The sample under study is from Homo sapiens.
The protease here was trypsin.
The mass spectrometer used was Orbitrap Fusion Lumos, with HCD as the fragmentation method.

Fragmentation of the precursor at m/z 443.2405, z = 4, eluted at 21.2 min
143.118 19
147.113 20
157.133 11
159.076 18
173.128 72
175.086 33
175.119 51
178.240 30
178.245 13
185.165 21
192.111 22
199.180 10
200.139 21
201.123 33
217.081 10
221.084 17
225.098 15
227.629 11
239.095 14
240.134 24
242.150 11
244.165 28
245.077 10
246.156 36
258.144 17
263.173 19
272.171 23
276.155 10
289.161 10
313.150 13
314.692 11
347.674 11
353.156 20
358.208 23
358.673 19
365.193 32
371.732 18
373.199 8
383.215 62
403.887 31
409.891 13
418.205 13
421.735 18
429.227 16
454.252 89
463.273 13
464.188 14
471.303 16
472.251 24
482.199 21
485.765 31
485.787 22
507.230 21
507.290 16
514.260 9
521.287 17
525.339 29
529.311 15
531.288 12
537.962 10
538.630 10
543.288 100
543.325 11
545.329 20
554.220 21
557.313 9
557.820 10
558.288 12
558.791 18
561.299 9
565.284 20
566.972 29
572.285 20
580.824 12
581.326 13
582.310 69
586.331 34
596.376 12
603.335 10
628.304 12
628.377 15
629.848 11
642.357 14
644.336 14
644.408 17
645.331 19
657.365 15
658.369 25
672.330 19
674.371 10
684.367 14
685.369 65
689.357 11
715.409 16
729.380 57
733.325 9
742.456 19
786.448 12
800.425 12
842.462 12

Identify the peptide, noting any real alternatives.
- ASLRDEKGALFQAHAR (0.99)

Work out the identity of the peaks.
543.288: b(5)+ | 454.252: y(4)+ | 582.310: y(5)+ | 685.369: b(13)-H2O++ | 383.215: y(3)+ | 729.380: y(6)+ | 175.119: y(1)+ | 246.156: y(2)+ | 365.193: y(6)++ | 485.765: y(9)++ | 566.972: y(15)+++ | 244.165: a(3)+ | 472.251: int SLRD | 192.111: y(3)++ | 565.284: y(5)-NH3+ | 672.330: b(6)+ | 159.076: b(2)+ | 421.735: y(7)++ | 521.287: b(10)++ | 429.227: b(8)++ | 644.336: a(6)+ | 409.891: y(11)+++ | 842.462: y(7)+ | 800.425: b(7)+ | 227.629: y(4)++ | 242.150: int GAL | 537.962: y(14)+++ | 514.260: int LRDE